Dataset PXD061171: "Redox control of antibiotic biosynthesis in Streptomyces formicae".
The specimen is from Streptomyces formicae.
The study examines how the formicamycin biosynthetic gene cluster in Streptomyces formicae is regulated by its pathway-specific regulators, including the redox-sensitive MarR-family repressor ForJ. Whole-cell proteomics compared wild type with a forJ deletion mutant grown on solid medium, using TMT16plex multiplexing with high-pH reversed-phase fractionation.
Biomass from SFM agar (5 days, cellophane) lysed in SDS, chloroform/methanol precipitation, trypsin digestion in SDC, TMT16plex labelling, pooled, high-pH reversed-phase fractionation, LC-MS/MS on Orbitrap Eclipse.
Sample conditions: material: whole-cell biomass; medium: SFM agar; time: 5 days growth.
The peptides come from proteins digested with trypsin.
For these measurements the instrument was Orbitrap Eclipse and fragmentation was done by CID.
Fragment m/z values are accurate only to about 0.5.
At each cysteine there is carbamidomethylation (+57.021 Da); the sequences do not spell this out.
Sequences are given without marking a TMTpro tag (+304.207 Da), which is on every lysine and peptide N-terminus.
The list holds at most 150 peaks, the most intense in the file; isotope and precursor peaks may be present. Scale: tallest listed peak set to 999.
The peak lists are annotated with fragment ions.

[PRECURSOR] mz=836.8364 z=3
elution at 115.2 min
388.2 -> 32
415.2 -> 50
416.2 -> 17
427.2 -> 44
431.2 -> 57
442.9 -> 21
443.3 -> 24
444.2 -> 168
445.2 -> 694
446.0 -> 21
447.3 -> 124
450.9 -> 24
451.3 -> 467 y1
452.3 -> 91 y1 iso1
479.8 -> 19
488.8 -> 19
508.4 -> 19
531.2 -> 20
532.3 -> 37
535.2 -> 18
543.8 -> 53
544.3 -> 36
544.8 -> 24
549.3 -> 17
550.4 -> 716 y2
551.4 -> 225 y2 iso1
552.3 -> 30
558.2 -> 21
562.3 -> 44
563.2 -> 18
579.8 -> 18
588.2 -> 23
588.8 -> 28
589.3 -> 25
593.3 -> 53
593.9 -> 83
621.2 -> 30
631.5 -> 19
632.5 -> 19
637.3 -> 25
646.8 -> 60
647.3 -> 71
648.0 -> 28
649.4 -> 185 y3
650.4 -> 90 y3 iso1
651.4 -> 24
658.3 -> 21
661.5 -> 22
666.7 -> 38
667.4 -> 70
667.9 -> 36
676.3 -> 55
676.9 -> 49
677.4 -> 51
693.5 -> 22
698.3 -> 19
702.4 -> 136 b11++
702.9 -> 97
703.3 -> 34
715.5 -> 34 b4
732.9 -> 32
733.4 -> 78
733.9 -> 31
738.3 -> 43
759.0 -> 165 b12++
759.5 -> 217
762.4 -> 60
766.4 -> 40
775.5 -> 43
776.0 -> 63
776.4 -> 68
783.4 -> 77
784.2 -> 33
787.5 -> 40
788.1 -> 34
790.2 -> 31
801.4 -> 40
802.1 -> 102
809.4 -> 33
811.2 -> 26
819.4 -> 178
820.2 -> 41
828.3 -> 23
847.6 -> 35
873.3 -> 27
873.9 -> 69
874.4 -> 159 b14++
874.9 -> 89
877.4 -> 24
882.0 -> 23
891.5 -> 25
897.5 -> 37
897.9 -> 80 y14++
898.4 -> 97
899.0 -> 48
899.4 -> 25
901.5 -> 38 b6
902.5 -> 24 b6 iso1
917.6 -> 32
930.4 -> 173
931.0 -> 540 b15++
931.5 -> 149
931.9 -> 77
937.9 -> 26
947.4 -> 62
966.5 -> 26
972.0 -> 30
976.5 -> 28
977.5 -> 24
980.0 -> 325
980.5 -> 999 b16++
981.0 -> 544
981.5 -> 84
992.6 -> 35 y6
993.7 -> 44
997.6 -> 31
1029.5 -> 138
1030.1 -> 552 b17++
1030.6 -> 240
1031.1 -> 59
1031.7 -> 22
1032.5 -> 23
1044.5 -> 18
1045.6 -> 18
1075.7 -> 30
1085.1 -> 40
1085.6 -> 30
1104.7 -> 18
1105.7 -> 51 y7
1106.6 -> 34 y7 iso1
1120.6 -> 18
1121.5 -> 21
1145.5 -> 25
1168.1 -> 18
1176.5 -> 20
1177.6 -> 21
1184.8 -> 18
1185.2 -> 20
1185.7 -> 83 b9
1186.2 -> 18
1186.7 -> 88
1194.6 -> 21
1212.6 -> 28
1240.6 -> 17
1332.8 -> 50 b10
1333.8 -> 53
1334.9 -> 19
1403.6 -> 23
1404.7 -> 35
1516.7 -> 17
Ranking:
* LLALGENAVFALDDLVVK: 99%
Mass error: +0.5 ppm
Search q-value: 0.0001
From protein: Aminoglycoside phosphotransferase domain-containing protein (KY5_6316c, A0A291QIM6)
Residues: 24-41